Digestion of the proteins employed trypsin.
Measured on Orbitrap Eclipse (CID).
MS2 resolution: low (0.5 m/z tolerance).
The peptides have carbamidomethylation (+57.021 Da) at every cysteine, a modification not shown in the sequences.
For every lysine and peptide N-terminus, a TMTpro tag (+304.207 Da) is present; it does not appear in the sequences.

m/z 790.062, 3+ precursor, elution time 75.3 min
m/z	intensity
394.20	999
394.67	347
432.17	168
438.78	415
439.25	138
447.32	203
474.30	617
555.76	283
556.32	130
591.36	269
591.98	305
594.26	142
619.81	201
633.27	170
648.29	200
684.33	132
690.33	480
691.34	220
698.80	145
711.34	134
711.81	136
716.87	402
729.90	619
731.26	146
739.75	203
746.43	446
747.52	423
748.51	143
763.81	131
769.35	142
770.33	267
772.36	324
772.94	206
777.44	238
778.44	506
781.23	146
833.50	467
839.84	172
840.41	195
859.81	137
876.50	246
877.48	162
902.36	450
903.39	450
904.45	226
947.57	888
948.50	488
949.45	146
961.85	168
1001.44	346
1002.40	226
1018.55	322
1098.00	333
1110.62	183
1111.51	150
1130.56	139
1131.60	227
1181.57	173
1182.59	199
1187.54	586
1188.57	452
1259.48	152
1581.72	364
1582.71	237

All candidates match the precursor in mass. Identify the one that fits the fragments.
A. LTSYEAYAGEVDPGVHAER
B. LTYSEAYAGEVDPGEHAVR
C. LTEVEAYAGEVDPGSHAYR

Answer: C

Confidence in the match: 99%
Ion assignments:
394.20 y7++
947.57 b6
1187.54 y11
948.50 b6 iso1
690.33 y6
1188.57 y11 iso1
902.36 y8
1581.72 b12
1001.44 y9
1098.00 b18++
555.76 b7++
591.36 b8++
770.33 y7-NH3
876.50 b5
1582.71 b12 iso1
1002.40 y9 iso1
691.34 y6 iso1
619.81 b9++
648.29 b3
840.41 b13++
1110.62 b7
1181.57 b8
633.27 y5
877.48 b5 iso1
1111.51 b7 iso1
769.35 y7-H2O
594.26 y11++
1130.56 y10
711.81 y13++
684.33 b10++